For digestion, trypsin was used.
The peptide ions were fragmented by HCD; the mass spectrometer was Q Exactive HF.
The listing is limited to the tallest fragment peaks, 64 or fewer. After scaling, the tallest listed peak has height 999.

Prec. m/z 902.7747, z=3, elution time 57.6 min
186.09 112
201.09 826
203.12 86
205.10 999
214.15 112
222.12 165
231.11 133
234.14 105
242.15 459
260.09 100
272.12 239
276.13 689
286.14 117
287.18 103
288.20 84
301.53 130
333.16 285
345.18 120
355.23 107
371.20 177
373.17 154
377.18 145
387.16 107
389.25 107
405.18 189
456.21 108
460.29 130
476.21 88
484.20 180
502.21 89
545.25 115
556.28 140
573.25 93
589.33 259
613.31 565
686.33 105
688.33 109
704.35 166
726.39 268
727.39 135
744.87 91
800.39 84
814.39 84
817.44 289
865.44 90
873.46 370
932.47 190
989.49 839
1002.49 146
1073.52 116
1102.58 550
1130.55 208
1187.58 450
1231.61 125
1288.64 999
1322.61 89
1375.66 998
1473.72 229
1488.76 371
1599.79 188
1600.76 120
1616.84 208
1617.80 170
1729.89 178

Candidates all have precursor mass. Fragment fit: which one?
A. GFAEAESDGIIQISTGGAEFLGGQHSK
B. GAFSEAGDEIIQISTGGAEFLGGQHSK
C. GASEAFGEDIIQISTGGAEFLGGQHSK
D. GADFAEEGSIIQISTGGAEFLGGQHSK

GFAEAESDGIIQISTGGAEFLGGQHSK, listed as A.

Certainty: 99%
What each peak is: 234.14 (y(2)) | 371.20 (y(3)) | 556.28 (y(5)) | 613.31 (y(6)) | 726.39 (y(7)) | 873.46 (y(8)) | 1002.49 (y(9)) | 1073.52 (y(10)) | 1130.55 (y(11)) | 1187.58 (y(12)) | 1288.64 (y(13)) | 1375.66 (y(14)) | 688.33 (y(14) 2+) | 1488.76 (y(15)) | 744.87 (y(15) 2+) | 1729.89 (y(17)) | 865.44 (y(17) 2+) | 205.10 (b(2)) | 276.13 (b(3)) | 405.18 (b(4)) | 476.21 (b(5)) | 1599.79 (y(16)-NH3) | 800.39 (y(16)-NH3 2+) | 387.16 (b(4)-H2O) | 377.18 (a(4)) | 186.09 (internal GQ) | 201.09 (internal AE) | 214.15 (internal IQ-CO) | 242.15 (internal IQ) | 260.09 (internal SDG) | 272.12 (internal AEA) | 286.14 (internal DGI) | 355.23 (internal IIQ) | 373.17 (internal SDGI)
Probably co-isolated: ALFGQGELGDLDEATLR [z=2] - 288.20 (y(2)) | 389.25 (y(3)) | 460.29 (y(4)) | 589.33 (y(5)) | 704.35 (y(6)) | 817.44 (y(7)) | 932.47 (y(8)) | 989.49 (y(9)) | 1102.58 (y(10)) | 1231.61 (y(11)) | 1473.72 (y(14))